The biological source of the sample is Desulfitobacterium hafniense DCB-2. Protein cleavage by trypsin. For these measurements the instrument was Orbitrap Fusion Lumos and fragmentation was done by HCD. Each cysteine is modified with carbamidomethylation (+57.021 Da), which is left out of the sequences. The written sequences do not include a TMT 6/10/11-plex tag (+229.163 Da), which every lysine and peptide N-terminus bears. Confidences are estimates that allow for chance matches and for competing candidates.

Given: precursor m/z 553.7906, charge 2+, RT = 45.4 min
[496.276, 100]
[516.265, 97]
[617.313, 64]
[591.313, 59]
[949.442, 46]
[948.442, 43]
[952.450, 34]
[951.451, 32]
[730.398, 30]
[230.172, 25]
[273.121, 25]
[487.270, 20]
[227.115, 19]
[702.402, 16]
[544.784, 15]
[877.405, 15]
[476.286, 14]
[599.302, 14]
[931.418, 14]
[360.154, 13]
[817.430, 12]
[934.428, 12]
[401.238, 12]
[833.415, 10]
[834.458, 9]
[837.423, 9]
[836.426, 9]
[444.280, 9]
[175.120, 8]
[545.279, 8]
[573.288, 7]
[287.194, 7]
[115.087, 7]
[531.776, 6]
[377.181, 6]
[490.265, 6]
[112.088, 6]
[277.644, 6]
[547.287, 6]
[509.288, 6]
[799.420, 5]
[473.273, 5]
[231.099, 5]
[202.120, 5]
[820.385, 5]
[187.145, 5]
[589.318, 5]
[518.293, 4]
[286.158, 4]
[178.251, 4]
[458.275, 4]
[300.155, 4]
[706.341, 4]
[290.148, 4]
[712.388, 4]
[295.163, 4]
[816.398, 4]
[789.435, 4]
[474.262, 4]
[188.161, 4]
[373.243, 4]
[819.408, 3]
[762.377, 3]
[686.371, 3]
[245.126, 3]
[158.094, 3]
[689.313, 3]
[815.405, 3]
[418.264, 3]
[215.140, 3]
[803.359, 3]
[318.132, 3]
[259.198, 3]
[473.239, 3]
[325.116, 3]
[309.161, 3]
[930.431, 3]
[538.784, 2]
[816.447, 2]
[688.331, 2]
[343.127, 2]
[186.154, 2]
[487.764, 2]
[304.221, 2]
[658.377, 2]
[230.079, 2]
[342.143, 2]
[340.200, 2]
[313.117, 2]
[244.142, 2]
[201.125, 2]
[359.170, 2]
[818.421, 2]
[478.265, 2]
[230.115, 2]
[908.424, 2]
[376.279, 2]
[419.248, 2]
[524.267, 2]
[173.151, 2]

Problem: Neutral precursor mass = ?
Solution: Taking the proton mass 1.00728 off the m/z and then multiplying by 2 gives 1105.567 Da.

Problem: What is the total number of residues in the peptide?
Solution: The peptide has 8 residues.

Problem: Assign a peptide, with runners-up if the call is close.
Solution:
- GNDTLSRD	99%

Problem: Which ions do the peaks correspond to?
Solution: 516.27 -> b3+, 617.31 -> b4+, 591.31 -> y5+, 730.40 -> b5+, 230.17 -> cleaved tag, 273.12 -> y2-NH3+, 487.27 -> b7++, 702.40 -> a5+, 544.78 -> prec-H2O++, 599.30 -> b4-H2O+, 360.15 -> y3-NH3+, 817.43 -> b6+, 401.24 -> b2+, 545.28 -> prec-NH3++, 287.19 -> b1+, 377.18 -> y3+, 490.27 -> y4+, 112.09 -> Imm-R-NH3, 799.42 -> b6-H2O+, 820.39 -> y7+, 187.15 -> internal TL-CO, 589.32 -> a4+, 458.28 -> internal TLSR, 706.34 -> y6+, 290.15 -> y2+, 712.39 -> b5-H2O+, 789.44 -> a6+, 373.24 -> a2+, 689.31 -> y6-NH3+, 215.14 -> internal TL, 803.36 -> y7-NH3+, 259.20 -> a1+, 473.24 -> y4-NH3+, 688.33 -> y6-H2O+, 230.08 -> internal ND, 244.14 -> internal SR, 201.13 -> internal LS, 359.17 -> y3-H2O+, 478.27 -> b7-H2O++

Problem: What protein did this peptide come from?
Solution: Transcription antitermination protein NusB (nusB, B8FQ61), residues 141 to 148.

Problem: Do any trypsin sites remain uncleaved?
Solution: 1, namely after R7.

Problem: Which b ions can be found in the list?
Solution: b1, b2, b3, b4, b5, b6 and b7.